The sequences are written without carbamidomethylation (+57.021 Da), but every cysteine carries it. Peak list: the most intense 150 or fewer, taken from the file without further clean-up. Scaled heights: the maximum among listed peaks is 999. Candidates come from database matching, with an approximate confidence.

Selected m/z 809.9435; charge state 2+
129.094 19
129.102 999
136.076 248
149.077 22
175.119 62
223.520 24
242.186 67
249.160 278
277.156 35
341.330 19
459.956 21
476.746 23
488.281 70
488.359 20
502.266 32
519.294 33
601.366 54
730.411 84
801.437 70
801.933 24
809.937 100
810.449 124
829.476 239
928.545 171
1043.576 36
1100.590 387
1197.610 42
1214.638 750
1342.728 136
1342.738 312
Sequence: YLKNGDVVEIAIER - 99%
PTMs: none; Formula: C72H119N19O23; Theoretical neutral mass: 1617.8726 Da; Precursor error: -0.1 ppm; Protein's organism: Nitrososphaera viennensis; Measured neutral mass: 1617.872 Da
Identified fragments:
m/z 175.119: y1
m/z 488.281: y4
m/z 601.366: y5
m/z 730.411: y6
m/z 829.476: y7
m/z 928.545: y8
m/z 1043.576: y9
m/z 1100.590: y10
m/z 1214.638: y11
m/z 1342.728: y12
m/z 277.156: b2
m/z 519.294: b4
m/z 1197.610: y11-NH3
m/z 502.266: b4-NH3
m/z 249.160: a2
m/z 801.437: prec-NH3++
m/z 242.186: int(LK)
m/z 136.076: Imm-Y
m/z 801.933: prec-NH3++ iso1

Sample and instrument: The sample was taken from Nitrososphaera viennensis EN76. Recorded for this sample: strain: EN76; material: cells; treatment: copper limitation (TETA chelator); time: 13 days; extract: TRIzol protein extract. Protease for the digest: trypsin. Data acquired on Q Exactive Plus. Peaks come from MaxQuant's processed lists, in which most multiply charged fragments are given as 1+.